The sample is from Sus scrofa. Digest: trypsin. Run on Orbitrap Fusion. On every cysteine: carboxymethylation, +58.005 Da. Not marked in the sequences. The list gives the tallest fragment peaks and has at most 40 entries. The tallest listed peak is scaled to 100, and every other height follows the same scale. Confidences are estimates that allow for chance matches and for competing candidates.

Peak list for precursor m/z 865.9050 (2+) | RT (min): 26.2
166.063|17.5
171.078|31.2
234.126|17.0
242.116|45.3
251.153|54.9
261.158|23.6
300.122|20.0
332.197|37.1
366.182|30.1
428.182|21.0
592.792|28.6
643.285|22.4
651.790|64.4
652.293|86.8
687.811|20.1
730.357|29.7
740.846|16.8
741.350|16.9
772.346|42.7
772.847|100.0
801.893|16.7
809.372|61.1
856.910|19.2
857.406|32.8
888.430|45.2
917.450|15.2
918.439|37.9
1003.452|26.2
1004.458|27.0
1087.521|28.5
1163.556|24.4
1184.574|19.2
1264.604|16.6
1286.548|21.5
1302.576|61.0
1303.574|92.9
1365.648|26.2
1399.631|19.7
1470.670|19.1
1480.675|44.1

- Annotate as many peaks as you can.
  * 261.158 = y2
* 332.197 = y3
* 1163.556 = y10
* 1264.604 = y11
* 1365.648 = y12
* 1480.675 = y13
* 740.846 = y13++
* 809.372 = y14++
* 251.153 = b2
* 366.182 = b3
* 1286.548 = b11
* 1399.631 = b12
* 1470.670 = b13
* 856.910 = prec-H2O++
* 857.406 = prec-NH3++
* 741.350 = y13++ isotope

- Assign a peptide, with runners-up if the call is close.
  IHDTTGKDCQEIANK
Reliability: 99%
Also possible: none

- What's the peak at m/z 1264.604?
  The peak at m/z 1264.604 is assigned to y11, which represents the last 11 residues (TGKDCQEIANK), charge 1+.

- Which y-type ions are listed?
  y2, y3, y10, y11, y12, y13 and y14.